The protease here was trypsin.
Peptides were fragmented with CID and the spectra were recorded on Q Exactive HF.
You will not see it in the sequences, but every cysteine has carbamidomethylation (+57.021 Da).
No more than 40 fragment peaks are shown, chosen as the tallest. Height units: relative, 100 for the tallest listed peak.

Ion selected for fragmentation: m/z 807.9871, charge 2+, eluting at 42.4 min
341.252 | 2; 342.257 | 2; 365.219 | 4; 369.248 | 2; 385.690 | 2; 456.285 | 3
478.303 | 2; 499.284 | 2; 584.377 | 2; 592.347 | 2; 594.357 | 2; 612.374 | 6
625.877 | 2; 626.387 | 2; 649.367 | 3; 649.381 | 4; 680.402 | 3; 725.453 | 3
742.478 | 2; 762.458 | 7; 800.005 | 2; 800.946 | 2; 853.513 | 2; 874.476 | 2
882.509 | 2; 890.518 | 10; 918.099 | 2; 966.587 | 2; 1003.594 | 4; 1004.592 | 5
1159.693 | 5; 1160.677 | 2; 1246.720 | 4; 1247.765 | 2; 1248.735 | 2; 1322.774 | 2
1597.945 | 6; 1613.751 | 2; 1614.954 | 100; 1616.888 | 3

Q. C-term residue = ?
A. Lysine, i.e. K.

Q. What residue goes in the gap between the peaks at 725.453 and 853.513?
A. The observed gap, 128.060, agrees with the residue mass of glutamine (Q), 128.059.

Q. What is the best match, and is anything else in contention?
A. RVISGVLQLGNIAFK [99%]

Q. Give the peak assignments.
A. y8 at 890.518; y7 at 762.458; b6 at 612.374; y11 at 1159.693; y9 M+1 at 1004.592; y9 at 1003.594; y12 at 1246.720; y3 at 365.219; y13^2 at 680.402; y6 at 649.367; b4 at 456.285; b7 at 725.453; y5 at 592.347; b12^2 at 625.877; y4 at 478.303; b8 at 853.513

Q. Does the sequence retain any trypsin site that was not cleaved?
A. 1 left uncut: after R1.